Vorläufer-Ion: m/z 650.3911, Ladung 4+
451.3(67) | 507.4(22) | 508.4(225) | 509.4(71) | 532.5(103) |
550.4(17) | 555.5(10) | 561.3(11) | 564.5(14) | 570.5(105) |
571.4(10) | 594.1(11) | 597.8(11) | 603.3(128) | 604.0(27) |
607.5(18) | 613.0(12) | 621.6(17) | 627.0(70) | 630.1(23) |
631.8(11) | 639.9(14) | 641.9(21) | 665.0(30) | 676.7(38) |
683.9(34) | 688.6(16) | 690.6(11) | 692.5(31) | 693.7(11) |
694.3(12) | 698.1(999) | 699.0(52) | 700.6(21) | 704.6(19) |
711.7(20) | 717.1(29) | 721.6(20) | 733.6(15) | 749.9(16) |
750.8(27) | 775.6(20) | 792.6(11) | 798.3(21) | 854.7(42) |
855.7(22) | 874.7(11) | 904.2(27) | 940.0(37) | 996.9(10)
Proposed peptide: [+304.2071]-ASEVEVK[+304.2071]NEIVANVGK[+304.2071]
Match confidence: 0.99
Mods: a TMTpro tag on the N-terminus, a TMTpro tag on K7 and a TMTpro tag on K16; Formula: C96[13C]21H199N23[15N]6O35; Theoretical neutral mass: 2597.5210 Da; Explained intensity: 16%; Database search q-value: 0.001; From protein: Leucine-rich repeat flightless-interacting protein 1 (LRRFIP1, Q32MZ4); Location: 299-314; Precursor neutral mass: 2597.535 Da; Order not fixed by the main ion series: A1-I10, A12-V14
Ions assigned:
451.3(67) (y1) | 507.4(22) (?) | 508.4(225) (y2) | 509.4(71) (y2 iso1) | 532.5(103) (?) |
550.4(17) (?) | 555.5(10) (?) | 561.3(11) (?) | 564.5(14) (?) | 570.5(105) (?) |
571.4(10) (?) | 594.1(11) (?) | 597.8(11) (?) | 603.3(128) (?) | 604.0(27) (?) |
607.5(18) (?) | 613.0(12) (?) | 621.6(17) (?) | 627.0(70) (?) | 630.1(23) (?) |
631.8(11) (?) | 639.9(14) (?) | 641.9(21) (?) | 665.0(30) (?) | 676.7(38) (?) |
683.9(34) (?) | 688.6(16) (?) | 690.6(11) (?) | 692.5(31) (?) | 693.7(11) (?) |
694.3(12) (?) | 698.1(999) (?) | 699.0(52) (?) | 700.6(21) (?) | 704.6(19) (?) |
711.7(20) (?) | 717.1(29) (?) | 721.6(20) (?) | 733.6(15) (?) | 749.9(16) (?) |
750.8(27) (?) | 775.6(20) (?) | 792.6(11) (?) | 798.3(21) (?) | 854.7(42) (b10(2+)) |
855.7(22) (?) | 874.7(11) (?) | 904.2(27) (b11(2+)) | 940.0(37) (?) | 996.9(10) (?)

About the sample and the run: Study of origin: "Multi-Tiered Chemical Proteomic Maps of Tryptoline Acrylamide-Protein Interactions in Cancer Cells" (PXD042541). Species sampled: Homo sapiens. Conditions of this sample: strain: Ramos; material: cells. Peptides were produced with trypsin as the protease. Fragmentation used: CID. Low-resolution MS/MS; allow 0.5 m/z on fragment masses.